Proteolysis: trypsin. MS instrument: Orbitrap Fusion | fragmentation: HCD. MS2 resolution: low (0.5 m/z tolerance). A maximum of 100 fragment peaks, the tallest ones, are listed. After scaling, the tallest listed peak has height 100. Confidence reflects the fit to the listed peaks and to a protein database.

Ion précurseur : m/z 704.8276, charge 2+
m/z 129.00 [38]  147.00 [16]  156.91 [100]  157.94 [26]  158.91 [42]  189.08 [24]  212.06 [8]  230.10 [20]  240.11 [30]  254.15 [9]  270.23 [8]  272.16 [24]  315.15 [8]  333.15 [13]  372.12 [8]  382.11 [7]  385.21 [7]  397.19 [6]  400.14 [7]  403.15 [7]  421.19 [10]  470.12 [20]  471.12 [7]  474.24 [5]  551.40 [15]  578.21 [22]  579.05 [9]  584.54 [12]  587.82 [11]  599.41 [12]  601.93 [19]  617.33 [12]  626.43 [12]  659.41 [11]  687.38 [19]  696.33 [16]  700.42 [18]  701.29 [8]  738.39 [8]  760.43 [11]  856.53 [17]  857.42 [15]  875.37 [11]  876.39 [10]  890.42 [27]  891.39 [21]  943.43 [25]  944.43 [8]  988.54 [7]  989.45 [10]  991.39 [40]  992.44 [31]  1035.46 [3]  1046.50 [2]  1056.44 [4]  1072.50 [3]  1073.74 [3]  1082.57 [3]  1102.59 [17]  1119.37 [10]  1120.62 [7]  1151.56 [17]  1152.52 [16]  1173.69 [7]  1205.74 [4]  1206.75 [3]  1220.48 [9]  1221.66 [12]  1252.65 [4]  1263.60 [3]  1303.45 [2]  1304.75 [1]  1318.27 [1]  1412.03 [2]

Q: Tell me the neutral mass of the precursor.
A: 1407.641 Da, where the mass equals 2 times (m/z − 1.00728).

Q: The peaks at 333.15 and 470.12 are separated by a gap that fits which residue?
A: That is a gap of 136.97, so it matches histidine (H) (residue mass 137.06).

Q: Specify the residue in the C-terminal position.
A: Lysine, written K.

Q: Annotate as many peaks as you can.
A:
ion	m/z
y1-H2O	129.00
y1	147.00
imm(W)	158.91
b2	189.08
b3-H2O	272.16
y3-H2O	315.15
y3	333.15
b4-H2O	400.14
y4	470.12
y4 isotope	471.12
y9-H2O^2	551.40
y10-H2O^2	601.93
y5	617.33
b6-H2O or y6-NH3	687.38
y7	890.42
y8	991.39
y8 isotope	992.44
y9	1119.37
y10	1220.48
y11-H2O	1303.45

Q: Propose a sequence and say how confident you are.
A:
1. STTQTWSFHEGK [0.99]

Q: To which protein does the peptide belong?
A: Vacuolar protein sorting 13D (Vps13d, B1ART2), residues 3709 to 3720.

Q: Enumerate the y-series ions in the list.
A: y1, y3, y4, y5, y7, y8, y9 and y10.

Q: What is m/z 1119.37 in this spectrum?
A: At m/z 1119.37 the ion is y9, which denotes the last 9 residues (QTWSFHEGK), charge 1+.

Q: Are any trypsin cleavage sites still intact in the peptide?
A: None.